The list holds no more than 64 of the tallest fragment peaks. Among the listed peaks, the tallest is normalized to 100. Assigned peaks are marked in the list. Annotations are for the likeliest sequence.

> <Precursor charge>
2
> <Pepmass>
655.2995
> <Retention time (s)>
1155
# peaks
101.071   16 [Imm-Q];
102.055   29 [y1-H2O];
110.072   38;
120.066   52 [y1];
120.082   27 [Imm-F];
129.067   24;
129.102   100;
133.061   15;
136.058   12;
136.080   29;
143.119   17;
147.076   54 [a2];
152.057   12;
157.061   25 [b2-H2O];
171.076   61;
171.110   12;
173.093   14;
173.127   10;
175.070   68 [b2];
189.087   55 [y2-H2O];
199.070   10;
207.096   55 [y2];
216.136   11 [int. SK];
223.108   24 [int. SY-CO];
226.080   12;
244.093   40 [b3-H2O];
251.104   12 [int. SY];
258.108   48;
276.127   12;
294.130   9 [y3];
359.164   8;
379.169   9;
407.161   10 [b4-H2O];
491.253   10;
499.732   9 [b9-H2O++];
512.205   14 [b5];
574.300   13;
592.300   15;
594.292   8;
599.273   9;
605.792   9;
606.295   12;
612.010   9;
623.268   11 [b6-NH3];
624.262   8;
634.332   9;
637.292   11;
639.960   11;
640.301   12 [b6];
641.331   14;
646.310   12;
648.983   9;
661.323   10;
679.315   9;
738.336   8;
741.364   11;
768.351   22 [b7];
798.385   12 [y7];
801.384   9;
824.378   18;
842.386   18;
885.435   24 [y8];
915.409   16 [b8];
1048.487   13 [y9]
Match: SSSYSKQFTSST, probability 99%
Monoisotopic mass: 1308.5834 Da; Mass error: +0.8 ppm; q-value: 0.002; Protein: Fibrinogen alpha chain (FGA, P02671); Species: Homo sapiens

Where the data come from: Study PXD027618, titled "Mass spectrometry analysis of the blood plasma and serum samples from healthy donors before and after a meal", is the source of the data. Sample source (organism): Homo sapiens. Experimental condition: material: blood serum; clinical group: healthy; extract: endogenous peptides (below 10 kDa ultrafiltrate, C18 desalted). Proteolytic digestion was not part of the sample preparation. The data come from Q Exactive HF.